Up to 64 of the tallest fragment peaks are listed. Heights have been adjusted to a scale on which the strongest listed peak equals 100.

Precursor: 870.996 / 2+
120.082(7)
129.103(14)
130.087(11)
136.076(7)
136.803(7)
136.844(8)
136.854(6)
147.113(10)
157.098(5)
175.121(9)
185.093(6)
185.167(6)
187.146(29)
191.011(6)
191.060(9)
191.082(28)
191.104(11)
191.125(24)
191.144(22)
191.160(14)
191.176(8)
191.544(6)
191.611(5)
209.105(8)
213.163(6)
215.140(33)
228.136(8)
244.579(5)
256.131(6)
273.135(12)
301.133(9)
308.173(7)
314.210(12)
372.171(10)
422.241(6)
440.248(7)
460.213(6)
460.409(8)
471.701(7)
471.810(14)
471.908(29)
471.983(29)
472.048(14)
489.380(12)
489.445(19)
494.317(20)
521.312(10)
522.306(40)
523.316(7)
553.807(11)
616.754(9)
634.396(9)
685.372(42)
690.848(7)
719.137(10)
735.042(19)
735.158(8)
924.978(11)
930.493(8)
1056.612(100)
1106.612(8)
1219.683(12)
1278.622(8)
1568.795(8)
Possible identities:
  TLVAHYPPVQVLFEK (almost certain)
Chemical formula: C84H129N19O21 | Calculated monoisotopic mass: 1739.9610 Da | Share of listed intensity explained: 44% | Bonds covered: 7 of 14 | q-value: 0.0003 | Source protein: DNA mismatch repair protein Msh6 (MSH6, P52701) | Residues: 584-598 | Protein's organism: Homo sapiens | Neutral mass: 1739.977 Da | Order taken from the database: T1-L2, A4-H5, V9-Q10, V11-E14
Interpreted peaks:
  1056.612 y9
  685.372 b6
  522.306 b5
  215.140 b2
  187.146 a2
  129.103 y1-H2O
  1219.683 y10
  314.210 b3
  553.807 b10++
  130.087 y1-NH3
  521.312 internal-PPVQV
  147.113 y1
  372.171 internal-AHY
  634.396 internal-PPVQVL
  1106.612 b10
  120.082 imm. F
  136.076 imm. Y
  440.248 b8++
  308.173 internal-VAH
  422.241 internal-PPVQ

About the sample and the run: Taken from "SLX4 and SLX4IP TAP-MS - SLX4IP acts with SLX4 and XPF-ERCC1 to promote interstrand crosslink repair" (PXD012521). The origin of the sample is Homo sapiens. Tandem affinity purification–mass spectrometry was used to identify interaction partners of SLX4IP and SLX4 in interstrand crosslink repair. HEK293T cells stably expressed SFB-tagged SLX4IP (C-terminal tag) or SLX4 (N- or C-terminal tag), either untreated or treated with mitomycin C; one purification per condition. Conditions of this sample: strain: HEK293T; material: cells; treatment: untreated; extract: tandem affinity purification (streptavidin and S-protein beads). Digested with trypsin. Spectra from Q Exactive, fragmentation method HCD.